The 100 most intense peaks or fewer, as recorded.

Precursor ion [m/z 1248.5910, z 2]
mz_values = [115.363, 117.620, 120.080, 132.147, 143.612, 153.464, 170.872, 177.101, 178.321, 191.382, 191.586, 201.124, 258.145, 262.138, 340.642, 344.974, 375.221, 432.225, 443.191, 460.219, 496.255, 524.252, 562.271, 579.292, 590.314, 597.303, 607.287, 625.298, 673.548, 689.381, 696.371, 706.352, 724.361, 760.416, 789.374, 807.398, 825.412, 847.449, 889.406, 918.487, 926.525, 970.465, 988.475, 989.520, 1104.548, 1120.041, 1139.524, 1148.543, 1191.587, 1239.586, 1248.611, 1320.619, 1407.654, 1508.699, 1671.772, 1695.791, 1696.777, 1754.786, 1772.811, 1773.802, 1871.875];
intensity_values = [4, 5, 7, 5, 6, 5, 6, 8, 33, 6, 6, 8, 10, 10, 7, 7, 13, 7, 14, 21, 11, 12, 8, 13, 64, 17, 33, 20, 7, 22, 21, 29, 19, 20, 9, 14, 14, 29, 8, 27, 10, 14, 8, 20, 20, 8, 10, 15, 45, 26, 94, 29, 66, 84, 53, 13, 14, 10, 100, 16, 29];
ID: SLGYGFVTYTSESDAASAVSQLDK, almost certain, 99%
Mods: none
Molecular formula: C109H166N26O41
Monoisotopic mass: 2495.1704 Da
Bond coverage: 18 of 23
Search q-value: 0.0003
Observed mass: 2495.167 Da
Residues whose order the peaks leave open: S1-L2, Y4-F6, S20-Q21, D23-K24
Explained peaks: y2 262.14, y3 375.22, y5 590.31, y6 689.38, y7 760.42, y8 847.45, y9 918.49, y10 989.52, y11 1104.55, y12 1191.59, y13 1320.62, y14 1407.65, y15 1508.70, y16 1671.77, y17 1772.81, y18 1871.88, y22(2+) 1148.54, b2 201.12, b3 258.15, b6 625.30, b7 724.36, b8 825.41, b9 988.48, y17-H2O 1754.79, y22-H2O(2+) 1139.52, b5-H2O 460.22, b6-H2O 607.29, b7-H2O 706.35, b8-H2O 807.40, b9-H2O 970.47, a6 597.30, a7 696.37, precursor-H2O(2+) 1239.59, imm(F) 120.08, y17 iso1 1773.80

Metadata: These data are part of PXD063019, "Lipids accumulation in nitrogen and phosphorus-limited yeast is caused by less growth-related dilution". Species listed for the study: Yarrowia lipolytica and Rhodotorula toruloides. Sample details: strain: IFO0880; material: cells; method: label-free data-dependent acquisition, Orbitrap Fusion Lumos. Enzyme used for proteolysis: trypsin. Precursor fragmentation: HCD.